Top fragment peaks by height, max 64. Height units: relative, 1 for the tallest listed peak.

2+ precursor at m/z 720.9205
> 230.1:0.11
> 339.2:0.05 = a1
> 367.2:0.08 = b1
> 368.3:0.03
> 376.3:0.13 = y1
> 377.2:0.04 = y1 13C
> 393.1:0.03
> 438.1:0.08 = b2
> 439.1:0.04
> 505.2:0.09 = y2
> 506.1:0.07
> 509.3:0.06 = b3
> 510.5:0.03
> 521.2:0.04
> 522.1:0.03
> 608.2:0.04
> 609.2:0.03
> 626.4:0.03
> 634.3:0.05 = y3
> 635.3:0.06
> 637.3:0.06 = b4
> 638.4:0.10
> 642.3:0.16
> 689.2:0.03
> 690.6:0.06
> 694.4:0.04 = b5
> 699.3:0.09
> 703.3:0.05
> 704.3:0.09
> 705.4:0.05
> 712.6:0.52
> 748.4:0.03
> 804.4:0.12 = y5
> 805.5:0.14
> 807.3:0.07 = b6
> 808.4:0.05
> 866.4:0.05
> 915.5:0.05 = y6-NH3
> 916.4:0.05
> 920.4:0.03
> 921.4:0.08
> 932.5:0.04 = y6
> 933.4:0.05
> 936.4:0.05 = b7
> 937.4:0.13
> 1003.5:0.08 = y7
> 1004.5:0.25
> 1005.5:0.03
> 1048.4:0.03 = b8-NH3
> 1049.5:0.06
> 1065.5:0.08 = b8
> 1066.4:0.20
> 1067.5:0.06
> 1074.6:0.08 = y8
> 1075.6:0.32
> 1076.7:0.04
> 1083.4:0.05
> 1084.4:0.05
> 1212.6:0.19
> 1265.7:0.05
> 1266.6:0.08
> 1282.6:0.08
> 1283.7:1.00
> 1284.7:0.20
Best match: [TMT6plex]-HAAQGLEEK[TMT6plex] (secure, 99%)
Formula: C57[13C]8H107N15[15N]2O19; Monoisotopic mass: 1439.8138 Da; Precursor error: +8.8 ppm; Cleavages seen: 8 of 8; Source protein: Serine/threonine kinase YeaG (yeaG, P0ACY5); Residues: 94-102; Organism: Escherichia coli; Neutral mass: 1439.826 Da

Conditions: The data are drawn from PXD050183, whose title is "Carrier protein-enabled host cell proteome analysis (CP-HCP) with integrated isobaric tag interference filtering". This one is from Escherichia coli. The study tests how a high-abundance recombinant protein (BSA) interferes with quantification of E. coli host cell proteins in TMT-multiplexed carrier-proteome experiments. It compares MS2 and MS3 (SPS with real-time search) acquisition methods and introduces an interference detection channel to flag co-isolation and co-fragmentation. DH5-alpha E. coli grown in LB, lysed, trypsin-digested, TMT-labelled and multiplexed with varying carrier proteome and BSA; analysed on Orbitrap Fusion by data-dependent MS2 or SPS-MS3 with real-time search. Sample conditions: strain: DH5-alpha; material: cell lysate digest; medium: LB broth. Protease for the digest: trypsin. Tandem mass spectra were obtained on Orbitrap Fusion by means of CID fragmentation. Fragment tolerance: 0.5 m/z.